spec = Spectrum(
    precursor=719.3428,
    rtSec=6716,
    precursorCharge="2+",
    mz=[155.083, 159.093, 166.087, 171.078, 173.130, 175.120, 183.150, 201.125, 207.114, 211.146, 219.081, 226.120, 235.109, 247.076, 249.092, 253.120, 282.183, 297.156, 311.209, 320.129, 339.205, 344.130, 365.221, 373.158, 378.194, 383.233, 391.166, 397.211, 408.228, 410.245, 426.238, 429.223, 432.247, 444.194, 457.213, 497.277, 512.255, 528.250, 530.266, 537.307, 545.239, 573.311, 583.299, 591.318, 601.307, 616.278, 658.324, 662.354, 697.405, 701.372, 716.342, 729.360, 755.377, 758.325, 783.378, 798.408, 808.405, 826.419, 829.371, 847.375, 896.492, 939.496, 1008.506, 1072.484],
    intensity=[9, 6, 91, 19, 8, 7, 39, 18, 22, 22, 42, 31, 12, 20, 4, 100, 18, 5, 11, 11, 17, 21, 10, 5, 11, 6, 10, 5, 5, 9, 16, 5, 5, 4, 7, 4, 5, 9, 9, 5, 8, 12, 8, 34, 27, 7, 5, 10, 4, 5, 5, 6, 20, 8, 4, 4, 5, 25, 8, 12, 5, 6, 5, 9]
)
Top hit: DMPIATM[Oxidation]APGALSF
Certainty: 0.99
PTMs: oxidation on M7
Formula: C63H100N14O20S2
Theoretical neutral mass: 1436.6680 Da
Share of listed intensity explained: 73%
Backbone bonds with an ion: 9 of 13
Peptide ends: one end was not made by the enzyme
Order taken from the database: D1-M2, T6-M7, P9-A11
Fragment annotation: 155.083 (internal PG); 166.087 (y1); 173.130 (internal LS-CO); 183.150 (internal PI-CO); 201.125 (internal LS); 211.146 (internal PI); 219.081 (a2); 226.120 (internal APG); 235.109 (y2-H2O); 247.076 (b2); 249.092 (internal TM[Oxidation]); 253.120 (y2); 282.183 (internal PIA); 297.156 (internal APGA); 320.129 (internal ATM[Oxidation]); 339.205 (internal PGAL); 344.130 (b3); 373.158 (internal M[Oxidation]APG); 383.233 (internal PIAT); 391.166 (internal ATM[Oxidation]A); 426.238 (internal PGALS); 429.223 (a4); 457.213 (b4); 528.250 (b5); 530.266 (internal PIATM[Oxidation]); 573.311 (y6-H2O); 591.318 (y6); 601.307 (internal PIATM[Oxidation]A); 662.354 (y7); 758.325 (b7-H2O); 783.378 (b8-CH4SO); 829.371 (b8-H2O); 847.375 (b8); 1072.484 (b11)

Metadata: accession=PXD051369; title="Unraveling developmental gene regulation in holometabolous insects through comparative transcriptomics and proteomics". The specimen is from Bombyx mori. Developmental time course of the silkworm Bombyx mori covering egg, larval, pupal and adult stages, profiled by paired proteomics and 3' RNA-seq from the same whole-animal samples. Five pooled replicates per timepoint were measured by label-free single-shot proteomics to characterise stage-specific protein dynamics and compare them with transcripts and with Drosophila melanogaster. The sample: material: whole animal; time: egg, freshly laid (white); stage: egg. The proteins were cleaved with trypsin. Which instrument and fragmentation? Orbitrap Exploris 480 and HCD.